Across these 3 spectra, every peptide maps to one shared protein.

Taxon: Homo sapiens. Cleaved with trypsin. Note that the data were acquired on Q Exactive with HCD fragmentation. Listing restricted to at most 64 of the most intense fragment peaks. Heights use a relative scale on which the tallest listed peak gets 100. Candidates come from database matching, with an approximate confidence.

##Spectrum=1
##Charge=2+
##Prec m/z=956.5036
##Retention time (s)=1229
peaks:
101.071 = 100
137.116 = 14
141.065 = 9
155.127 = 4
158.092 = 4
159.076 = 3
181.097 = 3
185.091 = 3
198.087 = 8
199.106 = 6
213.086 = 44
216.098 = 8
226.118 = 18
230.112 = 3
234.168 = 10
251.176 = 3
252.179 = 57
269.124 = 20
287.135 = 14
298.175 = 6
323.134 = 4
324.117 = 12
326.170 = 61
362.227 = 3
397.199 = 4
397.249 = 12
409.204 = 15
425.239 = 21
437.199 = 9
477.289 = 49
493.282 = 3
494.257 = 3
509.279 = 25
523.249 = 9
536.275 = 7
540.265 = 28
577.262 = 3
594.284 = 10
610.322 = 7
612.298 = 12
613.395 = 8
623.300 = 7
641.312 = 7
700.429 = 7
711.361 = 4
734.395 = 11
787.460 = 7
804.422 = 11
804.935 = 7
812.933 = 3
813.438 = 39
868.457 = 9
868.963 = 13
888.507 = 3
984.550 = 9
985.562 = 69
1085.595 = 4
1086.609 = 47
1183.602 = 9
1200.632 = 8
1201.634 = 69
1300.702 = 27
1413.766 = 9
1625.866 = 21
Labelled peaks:
y1 +K[+8.0142]: 155.13
y2 +P: 252.18
y4 +PQ: 477.29
y5 +K[+8.0142]: 613.40
y6 +S: 700.43
y7 +S: 787.46
y8 +T: 888.51
y9 +P: 985.56
y9++: 493.28
y10 +T: 1086.61
y11 +D: 1201.63
y12 +V: 1300.70
y15 +PDL: 1625.87
y15++: 813.44
b2 +AS: 159.08
b3 +Q: 287.14
b6 +PDL: 612.30
b7 +V: 711.36
y1-H2O: 137.12
y2-H2O: 234.17
y3-H2O: 362.23
y15-H2O++: 804.42
y16-H2O++: 868.46
y16-NH3++: 868.96
b2-H2O: 141.07
b3-H2O: 269.12
b6-H2O: 594.28
int TP-H2O: 181.10
int PD-CO: 185.09
int SQ-H2O: 198.09
int TP: 199.11
int PD: 213.09
int SQ: 216.10
int QP: 226.12
int PDL: 326.17
int PDLV: 425.24
int PTSSK[+8.0142]: 509.28
int PDLVD: 540.27
int PDLVDT: 641.31
imm(Q): 101.07
Candidate: ASQPDLVDTPTSSK[+8.0142]PQPK[+8.0142] [very high, 99%]

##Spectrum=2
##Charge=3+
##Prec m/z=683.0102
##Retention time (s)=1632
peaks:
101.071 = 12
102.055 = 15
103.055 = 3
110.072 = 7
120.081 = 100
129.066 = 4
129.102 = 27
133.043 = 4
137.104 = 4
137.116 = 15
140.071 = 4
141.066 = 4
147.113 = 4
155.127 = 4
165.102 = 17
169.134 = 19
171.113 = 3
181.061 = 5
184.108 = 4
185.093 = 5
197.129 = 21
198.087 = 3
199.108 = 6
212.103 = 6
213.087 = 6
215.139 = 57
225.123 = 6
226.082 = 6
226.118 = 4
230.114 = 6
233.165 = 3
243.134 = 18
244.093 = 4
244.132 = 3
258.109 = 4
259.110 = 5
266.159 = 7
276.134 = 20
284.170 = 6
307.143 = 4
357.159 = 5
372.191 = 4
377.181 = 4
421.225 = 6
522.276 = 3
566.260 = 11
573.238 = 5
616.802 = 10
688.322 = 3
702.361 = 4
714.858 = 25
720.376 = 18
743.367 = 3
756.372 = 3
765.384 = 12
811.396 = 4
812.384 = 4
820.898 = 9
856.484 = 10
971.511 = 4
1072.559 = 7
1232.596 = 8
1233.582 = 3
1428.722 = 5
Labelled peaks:
y1 +K[+8.0142]: 155.13
y2 +E: 284.17
y3 +H: 421.23
y4 +T: 522.28
y6 +PT: 720.38
y7 +K[+8.0142]: 856.48
y8 +D: 971.51
y9 +T: 1072.56
y10 +C[+57.0215]: 1232.60
y10++: 616.80
y12 +PV: 1428.72
y12++: 714.86
y13++ +T: 765.38
b2 +EL: 243.13
y1-H2O: 137.12
y2-H2O: 266.16
y6-H2O: 702.36
y13-H2O++: 756.37
y14-NH3++: 820.90
b2-H2O: 225.12
b3-H2O: 372.19
a1: 102.06
a2: 215.14
int PV-CO: 169.13
int TP-CO: 171.11
int PV: 197.13
int TP: 199.11
int QT-H2O: 212.10
int QT: 230.11
int FQ: 276.13
int PVC[+57.0215]: 357.16
int FQT: 377.18
int PTTHE: 566.26
imm(Q): 101.07
imm(H): 110.07
imm(F): 120.08
imm(C(cam)): 133.04
Candidate: ELFQTPVC[+57.0215]TDK[+8.0142]PTTHEK[+8.0142] [very high, 99%]

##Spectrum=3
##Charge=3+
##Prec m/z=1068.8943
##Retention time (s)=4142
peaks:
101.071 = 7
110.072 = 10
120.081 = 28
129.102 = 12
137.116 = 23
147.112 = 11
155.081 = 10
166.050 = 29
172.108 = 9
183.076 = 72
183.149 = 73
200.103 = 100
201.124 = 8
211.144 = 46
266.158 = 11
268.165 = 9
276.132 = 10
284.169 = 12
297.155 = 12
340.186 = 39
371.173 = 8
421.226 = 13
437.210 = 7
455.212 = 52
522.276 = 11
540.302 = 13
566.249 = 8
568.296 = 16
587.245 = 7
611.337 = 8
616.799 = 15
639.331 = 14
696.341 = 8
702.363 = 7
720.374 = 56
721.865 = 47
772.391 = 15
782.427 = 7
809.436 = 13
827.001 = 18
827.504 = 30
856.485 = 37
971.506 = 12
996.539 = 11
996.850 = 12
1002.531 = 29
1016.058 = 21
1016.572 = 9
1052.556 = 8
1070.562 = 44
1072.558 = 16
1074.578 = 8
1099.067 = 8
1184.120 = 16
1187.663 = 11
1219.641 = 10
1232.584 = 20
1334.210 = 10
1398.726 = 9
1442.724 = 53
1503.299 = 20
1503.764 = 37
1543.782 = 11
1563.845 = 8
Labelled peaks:
y2 +EK[+8.0142]: 284.17
y3 +H: 421.23
y4 +T: 522.28
y6 +PT: 720.37
y7 +K[+8.0142]: 856.49
y8 +D: 971.51
y9 +T: 1072.56
y10 +C[+57.0215]: 1232.58
y10++: 616.80
y12 +PI: 1442.72
y12++: 721.87
y13 +T: 1543.78
y13++: 772.39
y18++: 1099.07
y20++ +GL: 1184.12
y21++ +A: 1219.64
y26++: 1503.30
y26+++: 1002.53
b2 +AQ: 200.10
b3 +P: 297.16
y1-H2O: 137.12
y2-H2O: 266.16
y6-H2O: 702.36
b2-NH3: 183.08
a2: 172.11
int PL-CO: 183.15
int PL: 211.14
int FQ: 276.13
int PLE: 340.19
int PIC[+57.0215]: 371.17
int PTTH: 437.21
int PLED: 455.21
int PLEDL: 568.30
int PIC[+57.0215]TD: 587.25
int PLEDLA: 639.33
imm(Q): 101.07
imm(H): 110.07
imm(F): 120.08
Candidate: AQPLEDLAGLK[+8.0142]ELFQTPIC[+57.0215]TDK[+8.0142]PTTHEK[+8.0142] [very high, 99%]

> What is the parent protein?
Proliferation marker protein Ki-67 (MKI67, P46013).